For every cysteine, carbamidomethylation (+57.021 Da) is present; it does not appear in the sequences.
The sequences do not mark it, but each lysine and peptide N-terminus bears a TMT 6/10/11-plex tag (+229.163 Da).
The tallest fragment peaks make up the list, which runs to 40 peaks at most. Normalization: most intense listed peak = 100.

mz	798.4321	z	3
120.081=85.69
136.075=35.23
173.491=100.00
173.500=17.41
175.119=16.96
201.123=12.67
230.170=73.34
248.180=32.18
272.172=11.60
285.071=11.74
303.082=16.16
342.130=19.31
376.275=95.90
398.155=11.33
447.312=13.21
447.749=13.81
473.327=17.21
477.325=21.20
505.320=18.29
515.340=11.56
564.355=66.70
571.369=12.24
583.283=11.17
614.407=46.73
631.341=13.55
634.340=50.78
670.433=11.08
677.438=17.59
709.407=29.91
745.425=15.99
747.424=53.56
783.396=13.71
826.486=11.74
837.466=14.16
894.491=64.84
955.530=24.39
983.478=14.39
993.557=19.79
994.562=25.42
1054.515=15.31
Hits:
#1 VSVVPDEVATIAAEVTSFSSR (prob. 0.90)
Chemical formula: C102[13C]4H174N25[15N]O36; Theoretical neutral mass: 2392.2689 Da; Bond coverage: 9 of 20; Residues the ladder does not order: V1-V3, P5-D6, V8-I11, A13-E14, V15-T16, S17-S20
Marked peaks:
mz,ion
120.081,imm(F)
175.119,y1
230.170,intact tag
342.130,internal PDE
515.340,b3
583.283,y5
614.407,b4
783.396,y7
826.486,b6
955.530,b7
983.478,y9
1054.515,y10

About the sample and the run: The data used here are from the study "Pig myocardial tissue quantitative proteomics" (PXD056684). The sample is from Sus scrofa domesticus. Experimental condition: strain: Large White; material: myocardial tissue. The proteins underwent trypsin digestion. Instrument: Orbitrap Fusion; fragmentation: HCD.